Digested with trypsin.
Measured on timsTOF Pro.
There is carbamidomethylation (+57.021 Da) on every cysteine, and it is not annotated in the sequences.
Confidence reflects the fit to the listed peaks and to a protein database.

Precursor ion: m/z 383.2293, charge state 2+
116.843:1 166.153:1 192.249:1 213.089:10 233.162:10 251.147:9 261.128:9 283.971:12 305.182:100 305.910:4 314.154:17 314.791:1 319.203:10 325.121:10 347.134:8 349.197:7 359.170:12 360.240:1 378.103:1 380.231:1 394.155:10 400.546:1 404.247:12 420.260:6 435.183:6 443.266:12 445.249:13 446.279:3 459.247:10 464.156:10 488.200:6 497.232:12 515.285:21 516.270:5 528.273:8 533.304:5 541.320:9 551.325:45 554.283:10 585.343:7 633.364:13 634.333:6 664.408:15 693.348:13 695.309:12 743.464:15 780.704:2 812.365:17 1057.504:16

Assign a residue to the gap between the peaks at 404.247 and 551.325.
The step is 147.078; phenylalanine (F) has residue mass 147.068 and matches it.

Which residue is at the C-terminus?
That is lysine (K).

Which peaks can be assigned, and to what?
305.182: y3 +TGK
404.247: y4 +V
551.325: y5 +F
664.408: y6 +I
533.304: y5-18
443.266: b4-18

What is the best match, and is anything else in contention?
1. TIFVTGK | good, 95%

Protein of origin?
Glutamine cyclotransferase (BKM63_22030, A0A1J7CDB0), residues 331 to 337.

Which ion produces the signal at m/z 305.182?
m/z 305.182 is y3: the last 3 residues (TGK), charge 1+.

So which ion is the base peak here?
The m/z 305.182 peak is y3, meaning the last 3 residues (TGK), charge 1+.